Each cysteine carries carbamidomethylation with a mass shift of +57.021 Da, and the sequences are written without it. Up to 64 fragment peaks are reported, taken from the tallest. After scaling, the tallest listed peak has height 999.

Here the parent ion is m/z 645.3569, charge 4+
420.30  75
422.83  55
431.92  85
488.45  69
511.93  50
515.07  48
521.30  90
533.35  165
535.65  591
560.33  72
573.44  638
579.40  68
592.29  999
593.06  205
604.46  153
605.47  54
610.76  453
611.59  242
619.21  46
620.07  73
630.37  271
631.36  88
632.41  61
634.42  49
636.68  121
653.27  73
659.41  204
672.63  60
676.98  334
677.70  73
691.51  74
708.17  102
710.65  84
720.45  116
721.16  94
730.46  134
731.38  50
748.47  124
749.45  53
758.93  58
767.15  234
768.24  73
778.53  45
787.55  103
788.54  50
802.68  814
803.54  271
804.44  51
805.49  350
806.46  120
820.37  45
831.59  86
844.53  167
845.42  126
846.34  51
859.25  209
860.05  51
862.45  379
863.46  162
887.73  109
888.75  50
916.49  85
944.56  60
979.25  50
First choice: GLTHILMEKPDALIALGGGSAIDSAK
Estimated confidence: 90%
Not ruled out: none
PTMs: none
Precursor mass error: +5.8 ppm
Backbone bonds with an ion: 12 of 25
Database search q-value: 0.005
Peaks accounted for:
420.30  75 (y4)
422.83  55 (?)
431.92  85 (y10²⁺)
488.45  69 (?)
511.93  50 (?)
515.07  48 (?)
521.30  90 (?)
533.35  165 (y5)
535.65  591 (b15³⁺)
560.33  72 (?)
573.44  638 (b16³⁺)
579.40  68 (?)
592.29  999 (b17³⁺)
593.06  205 (?)
604.46  153 (y6)
605.47  54 (y6 iso1)
610.76  453 (?)
611.59  242 (?)
619.21  46 (?)
620.07  73 (?)
630.37  271 (b19³⁺)
631.36  88 (?)
632.41  61 (?)
634.42  49 (?)
636.68  121 (?)
653.27  73 (?)
659.41  204 (b20³⁺)
672.63  60 (y15²⁺)
676.98  334 (?)
677.70  73 (?)
691.51  74 (y7)
708.17  102 (?)
710.65  84 (b13²⁺)
720.45  116 (?)
721.16  94 (?)
730.46  134 (?)
731.38  50 (?)
748.47  124 (y8)
749.45  53 (y8 iso1)
758.93  58 (?)
767.15  234 (b14²⁺)
768.24  73 (?)
778.53  45 (y17²⁺)
787.55  103 (?)
788.54  50 (?)
802.68  814 (b15²⁺)
803.54  271 (?)
804.44  51 (?)
805.49  350 (y9)
806.46  120 (y9 iso1)
820.37  45 (?)
831.59  86 (?)
844.53  167 (y10-H2O)
845.42  126 (?)
846.34  51 (?)
859.25  209 (b16²⁺)
860.05  51 (?)
862.45  379 (y10)
863.46  162 (y10 iso1)
887.73  109 (b17²⁺)
888.75  50 (?)
916.49  85 (?)
944.56  60 (b19²⁺)
979.25  50 (?)

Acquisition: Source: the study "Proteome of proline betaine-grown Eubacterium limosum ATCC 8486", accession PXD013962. The sample originates from Eubacterium limosum. Conditions of this sample: strain: ATCC 8486; material: cells; medium: defined medium with 50 mM proline betaine; treatment: growth substrate proline betaine. Digestion of the proteins employed trypsin. MS instrument: Orbitrap Fusion. Low-resolution MS/MS; allow 0.5 m/z on fragment masses.